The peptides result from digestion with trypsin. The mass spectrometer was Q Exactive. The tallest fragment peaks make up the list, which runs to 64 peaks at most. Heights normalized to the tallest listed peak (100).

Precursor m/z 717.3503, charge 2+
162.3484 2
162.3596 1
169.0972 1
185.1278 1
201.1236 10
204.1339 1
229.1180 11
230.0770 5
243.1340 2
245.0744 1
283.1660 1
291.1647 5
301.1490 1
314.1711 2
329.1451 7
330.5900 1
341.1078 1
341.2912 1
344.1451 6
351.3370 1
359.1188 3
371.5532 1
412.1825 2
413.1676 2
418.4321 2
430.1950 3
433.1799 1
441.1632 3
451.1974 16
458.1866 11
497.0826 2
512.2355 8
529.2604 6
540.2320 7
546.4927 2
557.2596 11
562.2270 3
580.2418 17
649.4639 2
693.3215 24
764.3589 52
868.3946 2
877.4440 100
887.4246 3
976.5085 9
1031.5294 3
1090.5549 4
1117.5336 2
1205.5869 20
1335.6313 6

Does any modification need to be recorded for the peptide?
Yes, it carries carbamidomethylation on C10.

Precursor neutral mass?
Evaluating 2 × (m/z − 1.00728) gives 1432.686 Da.

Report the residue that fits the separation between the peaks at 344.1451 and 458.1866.
A gap of 114.0415 fits asparagine (N), residue mass 114.0429.

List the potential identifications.
VEDNVLALEC(cam)SGK 0.99

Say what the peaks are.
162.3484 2 none
162.3596 1 none
169.0972 1 none
185.1278 1 int. LA
201.1236 10 a2+
204.1339 1 y2+
229.1180 11 b2+
230.0770 5 int. DN
243.1340 2 int. LE
245.0744 1 int. ED
283.1660 1 none
291.1647 5 y3+
301.1490 1 none
314.1711 2 int. ALE
329.1451 7 int. DNV
330.5900 1 none
341.1078 1 int. EDN-H2O
341.2912 1 none
344.1451 6 b3+
351.3370 1 none
359.1188 3 int. EDN
371.5532 1 none
412.1825 2 none
413.1676 2 none
418.4321 2 none
430.1950 3 a4+
433.1799 1 y4-H2O+
441.1632 3 b4-NH3+
451.1974 16 y4+
458.1866 11 b4+
497.0826 2 none
512.2355 8 none
529.2604 6 a5+
540.2320 7 b5-NH3+
546.4927 2 none
557.2596 11 b5+
562.2270 3 y5-H2O+
580.2418 17 y5+
649.4639 2 none
693.3215 24 y6+
764.3589 52 y7+
868.3946 2 none
877.4440 100 y8+
887.4246 3 none
976.5085 9 y9+
1031.5294 3 none
1090.5549 4 y10+
1117.5336 2 none
1205.5869 20 y11+
1335.6313 6 none

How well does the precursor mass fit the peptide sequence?
The error is -0.5 ppm, given a calculated m/z of 717.3507.

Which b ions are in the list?
b2, b3, b4 and b5.